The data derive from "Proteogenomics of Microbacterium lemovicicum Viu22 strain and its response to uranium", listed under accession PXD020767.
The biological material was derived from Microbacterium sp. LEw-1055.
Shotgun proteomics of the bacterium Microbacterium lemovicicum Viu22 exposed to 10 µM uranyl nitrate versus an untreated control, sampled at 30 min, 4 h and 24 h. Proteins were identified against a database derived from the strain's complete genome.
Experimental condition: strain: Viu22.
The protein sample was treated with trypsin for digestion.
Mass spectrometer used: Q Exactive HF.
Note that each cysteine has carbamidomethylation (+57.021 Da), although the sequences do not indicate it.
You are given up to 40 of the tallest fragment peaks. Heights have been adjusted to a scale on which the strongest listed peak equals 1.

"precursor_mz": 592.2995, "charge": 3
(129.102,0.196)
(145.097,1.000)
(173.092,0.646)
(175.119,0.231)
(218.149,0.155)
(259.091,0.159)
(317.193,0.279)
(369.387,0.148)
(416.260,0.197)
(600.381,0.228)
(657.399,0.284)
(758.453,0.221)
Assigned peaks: a2 (145.10); b2 (173.09); y7 (657.40); y3 (317.19); y1 (175.12); y6 (600.38); y8 (758.45); y4 (416.26); internal-EE (259.09)
Top hit: TAEEVEAEGTTGALVAAR
Conf.: 90%
Could also be: none
Modified residues: none
Formula: C73H123N21O30
Share of listed intensity explained: 87%
Backbone bonds with an ion: 7 of 17
Measured neutral mass: 1773.877 Da
Order not fixed by the main ion series: T1-A2, E3-T10, A13-L14